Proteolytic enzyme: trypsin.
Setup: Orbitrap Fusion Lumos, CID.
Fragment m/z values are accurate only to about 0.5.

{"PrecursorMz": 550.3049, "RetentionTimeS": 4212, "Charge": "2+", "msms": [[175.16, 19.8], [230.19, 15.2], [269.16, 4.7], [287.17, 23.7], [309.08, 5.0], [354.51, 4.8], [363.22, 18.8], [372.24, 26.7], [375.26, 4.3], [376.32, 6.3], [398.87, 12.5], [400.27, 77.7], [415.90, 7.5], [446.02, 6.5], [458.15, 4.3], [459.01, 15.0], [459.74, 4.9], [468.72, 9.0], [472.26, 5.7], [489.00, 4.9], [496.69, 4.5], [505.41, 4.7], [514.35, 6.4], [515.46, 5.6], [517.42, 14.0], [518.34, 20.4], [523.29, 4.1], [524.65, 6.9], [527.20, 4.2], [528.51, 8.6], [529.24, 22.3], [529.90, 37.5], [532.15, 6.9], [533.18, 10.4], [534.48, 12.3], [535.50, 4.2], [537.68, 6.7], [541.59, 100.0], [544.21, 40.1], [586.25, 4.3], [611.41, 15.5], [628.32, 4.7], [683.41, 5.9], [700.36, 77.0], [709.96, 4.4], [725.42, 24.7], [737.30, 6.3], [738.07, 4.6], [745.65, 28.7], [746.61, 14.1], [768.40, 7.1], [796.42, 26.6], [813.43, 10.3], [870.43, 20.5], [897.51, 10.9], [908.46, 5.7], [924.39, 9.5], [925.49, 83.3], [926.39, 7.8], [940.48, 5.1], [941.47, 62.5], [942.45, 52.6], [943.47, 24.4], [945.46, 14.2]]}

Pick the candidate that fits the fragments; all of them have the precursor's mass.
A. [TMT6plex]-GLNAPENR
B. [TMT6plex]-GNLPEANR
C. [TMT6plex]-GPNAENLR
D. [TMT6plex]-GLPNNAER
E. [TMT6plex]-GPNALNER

[TMT6plex]-GLPNNAER, labeled D.

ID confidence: 0.99
Ion assignments: 175.16 [y1]; 287.17 [b1]; 372.24 [a2]; 375.26 [y3]; 400.27 [b2]; 472.26 [y4-NH3]; 541.59 [precursor-H2O^2+]; 586.25 [y5-NH3]; 611.41 [b4]; 683.41 [y6-NH3]; 700.36 [y6]; 725.42 [b5]; 796.42 [b6]; 813.43 [y7]; 897.51 [a7]; 908.46 [b7-NH3]; 925.49 [b7]; 926.39 [b7 isotope]